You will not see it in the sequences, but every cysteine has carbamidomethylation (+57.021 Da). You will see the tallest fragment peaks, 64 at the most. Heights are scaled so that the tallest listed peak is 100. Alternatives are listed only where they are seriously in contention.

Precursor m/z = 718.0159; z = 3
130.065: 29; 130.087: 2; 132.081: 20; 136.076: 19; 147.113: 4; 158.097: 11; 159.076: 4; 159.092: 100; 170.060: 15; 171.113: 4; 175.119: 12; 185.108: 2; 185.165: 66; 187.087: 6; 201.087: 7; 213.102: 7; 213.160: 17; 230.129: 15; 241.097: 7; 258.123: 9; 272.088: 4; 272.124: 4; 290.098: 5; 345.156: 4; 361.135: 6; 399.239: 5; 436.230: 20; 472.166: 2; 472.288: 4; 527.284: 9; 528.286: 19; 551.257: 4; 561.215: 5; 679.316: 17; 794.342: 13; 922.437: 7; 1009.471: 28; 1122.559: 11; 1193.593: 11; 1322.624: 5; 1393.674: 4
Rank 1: LVWASSDAEALSKDQDFNR (0.99)
Mods: none
Molecular formula: C93H142N26O33
Theoretical neutral mass: 2151.0233 Da
Bond coverage: 13 of 18
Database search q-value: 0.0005
Source protein: Prothrombin (F2, F7BFJ1)
Location: 235-253
Protein's organism: Equus caballus
Measured neutral mass: 2151.026 Da
Cleavage: one end was not made by the enzyme
Order not shown by the fragments: L1-V2, A4-D7, F17-N18
Explained peaks:
mz,ion
159.076,internal-AS
159.092,imm(W)
175.119,y1
185.165,a2
201.087,internal-AE
213.160,b2
230.129,internal-WA-CO
258.123,internal-WA
272.088,internal-SSD-H2O
272.124,internal-AEA
290.098,internal-SSD
345.156,internal-WAS
361.135,internal-ASSD
399.239,b3
436.230,y3
551.257,y4
679.316,y5
794.342,y6
922.437,y7
1009.471,y8
1122.559,y9
1193.593,y10
1322.624,y11
1393.674,y12

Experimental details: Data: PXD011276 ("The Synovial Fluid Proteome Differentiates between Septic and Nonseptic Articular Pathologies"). In terms of species, the sample is from Equus caballus. Experimental condition: material: synovial fluid; health: healthy; collection: post mortem, abattoir; extract: ProteoMiner low-abundance protein enrichment, on-bead tryptic digest. The enzyme used for digestion was trypsin. Acquired on Q Exactive.